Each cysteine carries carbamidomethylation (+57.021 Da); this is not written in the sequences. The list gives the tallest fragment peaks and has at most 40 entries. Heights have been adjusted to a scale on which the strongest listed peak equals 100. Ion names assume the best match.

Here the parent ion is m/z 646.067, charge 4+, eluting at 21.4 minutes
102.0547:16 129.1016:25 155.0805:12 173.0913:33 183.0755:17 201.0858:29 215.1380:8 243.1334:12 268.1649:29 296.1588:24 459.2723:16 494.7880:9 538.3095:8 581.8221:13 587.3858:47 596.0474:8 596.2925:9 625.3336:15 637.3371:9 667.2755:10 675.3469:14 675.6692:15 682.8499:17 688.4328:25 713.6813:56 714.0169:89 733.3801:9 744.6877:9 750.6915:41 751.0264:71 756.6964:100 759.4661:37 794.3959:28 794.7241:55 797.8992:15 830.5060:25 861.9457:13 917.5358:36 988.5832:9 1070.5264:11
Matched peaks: {"102.0547": "a1", "129.1016": "y1-H2O", "173.0913": "a2", "183.0755": "b2-H2O", "201.0858": "b2", "215.1380": "internal-IE-CO", "243.1334": "internal-IE", "296.1588": "b3-H2O", "459.2723": "y9++", "494.7880": "y10++", "538.3095": "y11++", "581.8221": "y12++", "587.3858": "y5", "596.0474": "y23++++", "596.2925": "y23++++ 13C", "625.3336": "y13++", "675.3469": "y20+++", "682.8499": "y14++", "688.4328": "y6", "713.6813": "y21+++", "714.0169": "y21+++ 13C", "733.3801": "y15++", "756.6964": "y22+++", "759.4661": "y7", "794.3959": "y23+++", "794.7241": "y23+++ 13C", "797.8992": "y16++", "830.5060": "y8", "861.9457": "y17++", "917.5358": "y9", "988.5832": "y10"}
Shortlist: {"EAIEDDSVKETDSSSASAATPSKKK": 0.99}
Modified residues: none
Monoisotopic mass: 2580.2402 Da
Bond coverage: 17 of 24

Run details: The sample material stems from Homo sapiens. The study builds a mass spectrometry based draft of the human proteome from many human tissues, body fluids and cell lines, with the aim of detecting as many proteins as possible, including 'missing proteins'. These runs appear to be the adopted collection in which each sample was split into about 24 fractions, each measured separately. Fragmentation method: HCD.